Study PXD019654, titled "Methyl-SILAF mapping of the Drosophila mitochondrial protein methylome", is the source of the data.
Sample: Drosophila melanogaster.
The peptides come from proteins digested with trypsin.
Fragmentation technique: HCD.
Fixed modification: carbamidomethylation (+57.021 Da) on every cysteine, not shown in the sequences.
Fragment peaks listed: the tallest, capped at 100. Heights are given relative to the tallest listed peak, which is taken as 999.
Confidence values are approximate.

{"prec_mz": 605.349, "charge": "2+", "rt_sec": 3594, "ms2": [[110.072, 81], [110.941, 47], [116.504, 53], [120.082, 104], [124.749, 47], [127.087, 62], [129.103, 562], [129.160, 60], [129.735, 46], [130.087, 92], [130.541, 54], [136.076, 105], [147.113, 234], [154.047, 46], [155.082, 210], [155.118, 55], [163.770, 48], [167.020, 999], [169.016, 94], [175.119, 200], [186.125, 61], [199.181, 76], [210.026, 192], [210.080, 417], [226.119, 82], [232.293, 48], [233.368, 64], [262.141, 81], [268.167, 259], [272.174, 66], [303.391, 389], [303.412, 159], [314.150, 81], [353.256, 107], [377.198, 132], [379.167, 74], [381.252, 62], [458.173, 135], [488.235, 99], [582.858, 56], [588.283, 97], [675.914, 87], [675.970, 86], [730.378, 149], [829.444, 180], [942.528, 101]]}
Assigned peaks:
129.103 y1-H2O
268.167 b3
147.113 y1
155.082 b2
829.444 y7
730.378 y6
353.256 a4
942.528 y8
488.235 y4
130.087 y1-NH3
262.141 y2
127.087 a2
381.252 b4
Peptide call: PGLIVNKPEDK, probability 99%
PTMs: none
Elemental formula: C54H92N14O17
Calculated monoisotopic mass: 1208.6765 Da
Bond coverage: 7 of 10
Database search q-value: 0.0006
Measured neutral mass: 1208.683 Da
Termini: one end was not made by the enzyme
Order not shown by the fragments: P1-G2, N6-K7, P8-E9